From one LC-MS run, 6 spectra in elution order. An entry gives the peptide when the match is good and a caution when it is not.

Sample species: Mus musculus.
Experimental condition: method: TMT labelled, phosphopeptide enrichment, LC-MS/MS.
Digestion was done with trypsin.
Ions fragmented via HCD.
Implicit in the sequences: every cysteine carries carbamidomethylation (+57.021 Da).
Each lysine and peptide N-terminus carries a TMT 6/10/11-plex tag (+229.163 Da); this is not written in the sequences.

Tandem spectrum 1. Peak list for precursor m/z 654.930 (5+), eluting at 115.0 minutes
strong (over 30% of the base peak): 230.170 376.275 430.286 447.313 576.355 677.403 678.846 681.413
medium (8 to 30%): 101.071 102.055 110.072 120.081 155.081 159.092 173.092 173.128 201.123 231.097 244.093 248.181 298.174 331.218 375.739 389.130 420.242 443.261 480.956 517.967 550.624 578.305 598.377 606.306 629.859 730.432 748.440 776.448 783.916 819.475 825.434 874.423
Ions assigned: y1 +K 376.275 | y2 +A 447.313 | y3 +E 576.355 | y4 +T 677.403 | y5 +A 748.440 | y6 +A 819.475 | b1 +T 331.218 | b2 +V 430.286 | b4 +PA 598.377 | y5-H2O 730.432 | b5-H3PO4 681.413 | b11-H3PO4++ 678.846 | b13-H3PO4++ 783.916 | b14-H2O++ 874.423 | internal-AT-H2O 155.081 | internal-AT 173.092 | internal-TV-CO 173.128 | internal-TV 201.123 | internal-TE 231.097 | internal-DQ 244.093 | internal-TGN[Deamidated]D 389.130 | imm Q 101.071 | imm E 102.055 | whole tag 230.170
Candidate: TVPAT[Phospho]PPRTGS[Phospho]PLTVATGN[Deamidated]DQAATEAK, 50%; or TVPAT[Phospho]PPRTGS[Phospho]PLTVATGNDQAATEAK picked at isotope +1, 25%; or TVPAT[Phospho]PPRTGS[Phospho]PLTVATGNDQ[Deamidated]AATEAK, 10%

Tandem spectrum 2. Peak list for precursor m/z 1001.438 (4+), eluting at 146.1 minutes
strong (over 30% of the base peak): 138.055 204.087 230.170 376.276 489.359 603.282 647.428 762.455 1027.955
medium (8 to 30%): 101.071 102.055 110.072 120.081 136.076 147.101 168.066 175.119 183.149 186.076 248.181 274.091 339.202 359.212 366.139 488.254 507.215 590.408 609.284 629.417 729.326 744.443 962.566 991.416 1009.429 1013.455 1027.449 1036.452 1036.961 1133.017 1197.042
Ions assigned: y1 +K 376.276 | y2 +I 489.359 | y3 +T 590.408 | y4 +G 647.428 | y5 +D 762.455 | y7 +SL 962.566 | b1 +E 359.212 | b2 +E 488.254 | b3 +D 603.282 | b7 1009.429 | y4-H2O 629.417 | y5-H2O 744.443 | b5-H2O 729.326 | b7-H2O 991.416 | b14-H3PO4++ 1036.452 | internal-PLQ 339.202 | imm Q 101.071 | imm E 102.055 | imm F 120.081 | imm Y 136.076 | whole tag 230.170
Candidate: EEDGSFDYS[Phospho]DEDNKPLQGS[Phospho]QT[Phospho]SLDGTIK, 20%; or EEDGS[Phospho]FDYSDEDNKPLQGS[Phospho]QT[Phospho]SLDGTIK, 10%; or EEDGSFDYS[Phospho]DEDNKPLQGS[Phospho]QTS[Phospho]LDGTIK, 5%; or EEDGSFDYS[Phospho]DEDNKPLQGSQT[Phospho]S[Phospho]LDGTIK, 5%

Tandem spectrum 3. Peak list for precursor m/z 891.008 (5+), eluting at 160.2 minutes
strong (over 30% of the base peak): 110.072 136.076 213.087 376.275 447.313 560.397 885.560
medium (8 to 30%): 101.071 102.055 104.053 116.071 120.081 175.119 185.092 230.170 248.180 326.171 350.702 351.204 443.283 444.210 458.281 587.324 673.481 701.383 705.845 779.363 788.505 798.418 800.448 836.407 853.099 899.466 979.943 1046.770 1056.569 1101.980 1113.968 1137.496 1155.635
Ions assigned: y1 +K 376.275 | y2 +A 447.313 | y3 +L 560.397 | y4 +I 673.481 | y5 +D 788.505 | y6 +P 885.560 | y6++ 443.283 | b2 +ID 458.281 | b3 +E 587.324 | b5 +PN 798.418 | b6 +T 899.466 | b10++ 705.845 | b11++ +M[Oxidation] 779.363 | internal-PD-CO 185.092 | internal-PD 213.087 | internal-PDI 326.171 | imm E 102.055 | imm M 104.053 | imm H 110.072 | imm Y 136.076 | whole tag 230.170
Candidate: IDEPNTPYHNM[Oxidation]IGDDEDAYSDSEGNEVMT[Phospho]PDILAK picked at isotope +1, 40%; or IDEPNTPYHNM[Oxidation]IGDDEDAY[Phospho]SDSEGNEVMTPDILAK picked at isotope +1, 20%; or IDEPNTPYHNM[Oxidation]IGDDEDAYS[Phospho]DSEGNEVMTPDILAK picked at isotope +1, 10%; or IDEPNTPYHNM[Oxidation]IGDDEDAYSDS[Phospho]EGNEVMTPDILAK picked at isotope +1, 10%

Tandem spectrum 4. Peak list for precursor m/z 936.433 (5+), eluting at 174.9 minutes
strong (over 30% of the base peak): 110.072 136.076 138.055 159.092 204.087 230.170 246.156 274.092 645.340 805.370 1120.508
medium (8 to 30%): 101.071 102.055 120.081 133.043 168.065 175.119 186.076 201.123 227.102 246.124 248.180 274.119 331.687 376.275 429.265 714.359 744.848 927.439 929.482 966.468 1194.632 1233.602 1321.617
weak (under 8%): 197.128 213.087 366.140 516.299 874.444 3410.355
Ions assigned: y1 +R 175.119 | y2 +A 246.156 | b2 +AQ 429.265 | b3 +S 516.299 | b4 +E 645.340 | b5 +C 805.370 | b8 +LSD 1120.508 | b9 +L 1233.602 | internal-LS 201.123 | internal-PD 213.087 | internal-SW-CO 246.124 | internal-SW 274.119 | imm Q 101.071 | imm E 102.055 | imm H 110.072 | imm C(cam) 133.043 | imm Y 136.076 | imm W 159.092 | whole tag 230.170
Candidate: AQSECLSDLSWTLDEEDYEEKPLLHVSM[Oxidation]EET[Phospho]PDAR picked at isotope +1, 35%; or AQSECLSDLSWTLDEEDYEEKPLLHVS[Phospho]M[Oxidation]EETPDAR picked at isotope +1, 10%; or AQSECLSDLSWTLDEEDY[Phospho]EEKPLLHVSM[Oxidation]EETPDAR picked at isotope +1, 10%

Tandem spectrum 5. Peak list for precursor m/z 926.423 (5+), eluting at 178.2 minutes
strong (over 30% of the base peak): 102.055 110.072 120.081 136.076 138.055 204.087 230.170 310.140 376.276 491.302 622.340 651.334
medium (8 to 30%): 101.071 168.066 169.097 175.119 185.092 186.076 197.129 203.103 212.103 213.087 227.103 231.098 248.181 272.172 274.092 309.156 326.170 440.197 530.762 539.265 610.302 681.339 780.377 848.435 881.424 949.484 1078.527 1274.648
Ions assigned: y1 +K 376.276 | y2 +D 491.302 | y3 +C 651.334 | y3++ 326.170 | y4 +E 780.377 | y5 +T 881.424 | b4 622.340 | b6 +PE 848.435 | b7 +T 949.484 | b8 +E 1078.527 | b10-H3PO4 1274.648 | internal-AP 169.097 | internal-ET-CO 203.103 | internal-PN 212.103 | internal-ET-H2O 213.087 | internal-PE 227.103 | internal-ET 231.098 | internal-PPN 309.156 | internal-PPNM 440.197 | internal-PPNMV 539.265 | internal-PPNMVA 610.302 | imm E 102.055 | imm H 110.072 | imm Y 136.076 | whole tag 230.170
Candidate: TYGAPETELT[Phospho]YPPNMVAAPLAEEEHVSSATS[Phospho]ITECDK picked at isotope +1, 10%; or TYGAPETELTYPPN[Deamidated]MVAAPLAEEEHVS[Phospho]S[Phospho]ATSITECDK, 10%; or TYGAPETELTYPPNMVAAPLAEEEHVS[Phospho]SATS[Phospho]ITECDK picked at isotope +1, 10%; or TYGAPETELTYPPNMVAAPLAEEEHVSS[Phospho]ATS[Phospho]ITECDK picked at isotope +1, 10%

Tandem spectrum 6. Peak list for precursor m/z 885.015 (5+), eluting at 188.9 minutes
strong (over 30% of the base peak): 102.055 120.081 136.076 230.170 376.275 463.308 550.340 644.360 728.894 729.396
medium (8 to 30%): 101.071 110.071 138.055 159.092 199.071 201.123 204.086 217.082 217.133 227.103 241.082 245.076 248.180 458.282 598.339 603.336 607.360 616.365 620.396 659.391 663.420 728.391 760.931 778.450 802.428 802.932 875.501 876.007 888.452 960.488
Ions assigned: y1 +K 376.275 | y2 +S 463.308 | y3 +S 550.340 | y4 +I 663.420 | y5 +D 778.450 | y12++ 875.501 | b2 +DL 458.282 | b3 +W 644.360 | b5 +PM[Oxidation] 888.452 | a3 616.365 | internal-DT-H2O 199.071 | internal-SL 201.123 | internal-DT 217.082 | internal-PE 227.103 | internal-ED 245.076 | imm Q 101.071 | imm E 102.055 | imm F 120.081 | imm W 159.092 | whole tag 230.170 | y12++ 13C 876.007
Candidate: DLWPM[Oxidation]VS[Phospho]PEDTQSLSFSEES[Phospho]PSKETSLDISSK picked at isotope +1, 35%; or DLWPM[Oxidation]VS[Phospho]PEDTQSLS[Phospho]FSEESPSKETSLDISSK picked at isotope +1, 10%; or DLWPM[Oxidation]VS[Phospho]PEDTQS[Phospho]LSFSEESPSKETSLDISSK picked at isotope +1, 10%; or DLWPM[Oxidation]VS[Phospho]PEDTQSLSFS[Phospho]EESPSKETSLDISSK picked at isotope +1, 10%